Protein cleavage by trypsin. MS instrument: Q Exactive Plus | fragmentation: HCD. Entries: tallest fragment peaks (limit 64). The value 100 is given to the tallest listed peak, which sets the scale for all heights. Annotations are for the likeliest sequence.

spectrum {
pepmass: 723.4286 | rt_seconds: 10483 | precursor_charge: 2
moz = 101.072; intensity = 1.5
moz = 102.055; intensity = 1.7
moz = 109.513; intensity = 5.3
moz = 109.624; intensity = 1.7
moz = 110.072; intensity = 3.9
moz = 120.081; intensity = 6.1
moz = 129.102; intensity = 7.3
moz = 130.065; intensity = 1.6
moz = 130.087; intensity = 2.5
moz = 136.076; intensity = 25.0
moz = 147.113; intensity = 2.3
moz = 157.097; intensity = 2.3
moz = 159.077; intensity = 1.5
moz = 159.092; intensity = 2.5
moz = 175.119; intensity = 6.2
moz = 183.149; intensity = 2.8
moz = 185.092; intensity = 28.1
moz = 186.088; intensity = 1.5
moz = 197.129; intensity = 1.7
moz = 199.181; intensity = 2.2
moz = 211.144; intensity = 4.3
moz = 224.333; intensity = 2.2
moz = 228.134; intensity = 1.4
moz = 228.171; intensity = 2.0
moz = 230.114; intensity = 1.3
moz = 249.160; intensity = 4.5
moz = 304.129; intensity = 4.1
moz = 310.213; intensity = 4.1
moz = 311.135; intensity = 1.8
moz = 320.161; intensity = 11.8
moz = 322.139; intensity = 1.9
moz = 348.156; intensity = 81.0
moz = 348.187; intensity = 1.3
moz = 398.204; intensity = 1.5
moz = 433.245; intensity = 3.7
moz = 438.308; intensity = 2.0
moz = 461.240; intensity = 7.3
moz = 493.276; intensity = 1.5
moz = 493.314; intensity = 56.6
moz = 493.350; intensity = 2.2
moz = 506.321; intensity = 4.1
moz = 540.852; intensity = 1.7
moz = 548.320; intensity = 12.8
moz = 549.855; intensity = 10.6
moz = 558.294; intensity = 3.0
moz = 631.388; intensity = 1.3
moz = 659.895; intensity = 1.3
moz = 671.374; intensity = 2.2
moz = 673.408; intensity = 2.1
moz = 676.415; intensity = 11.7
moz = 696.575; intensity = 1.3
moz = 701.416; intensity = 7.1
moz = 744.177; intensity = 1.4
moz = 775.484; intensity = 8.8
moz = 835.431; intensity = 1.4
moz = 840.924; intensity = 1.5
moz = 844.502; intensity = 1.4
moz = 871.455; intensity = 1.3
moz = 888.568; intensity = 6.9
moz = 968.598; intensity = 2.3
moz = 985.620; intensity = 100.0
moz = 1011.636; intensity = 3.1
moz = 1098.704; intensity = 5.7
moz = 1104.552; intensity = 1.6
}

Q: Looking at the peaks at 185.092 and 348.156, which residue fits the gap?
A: The residue matching the gap of 163.064 is tyrosine (Y), residue mass 163.063.

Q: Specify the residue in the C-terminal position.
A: It is arginine (R).

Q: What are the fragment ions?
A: 175.12 -> y1 +R; 548.32 -> y4 +PYL; 676.42 -> y5 +K; 775.48 -> y6 +V; 888.57 -> y7 +L; 985.62 -> y8 +P; 493.31 -> y8++; 1098.70 -> y9 +L; 549.86 -> y9++; 631.39 -> y10++ +Y; 659.90 -> y11++ +G; 185.09 -> b2 +(+26.02)-TG; 348.16 -> b3 +Y; 461.24 -> b4 +L; 558.29 -> b5 +P; 671.37 -> b6 +L; 968.60 -> y8-NH3; 157.10 -> a2; 320.16 -> a3; 433.25 -> a4; 183.15 -> internal LP-CO; 211.14 -> internal LP; 228.17 -> internal VK; 310.21 -> internal PLV; 438.31 -> internal PLVK; 136.08 -> Y immonium

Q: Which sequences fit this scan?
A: (+26.02)-TGYLPLVKPYLR (prob. 85%) or anything else (prob. 15%)

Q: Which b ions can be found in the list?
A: b2, b3, b4, b5 and b6.

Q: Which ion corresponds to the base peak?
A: The peak at m/z 985.620 is assigned to y8, which represents the last 8 residues (PLVKPYLR), charge 1+.

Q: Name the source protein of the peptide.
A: Clathrin heavy chain (Chc, P29742), residues 1443 to 1454.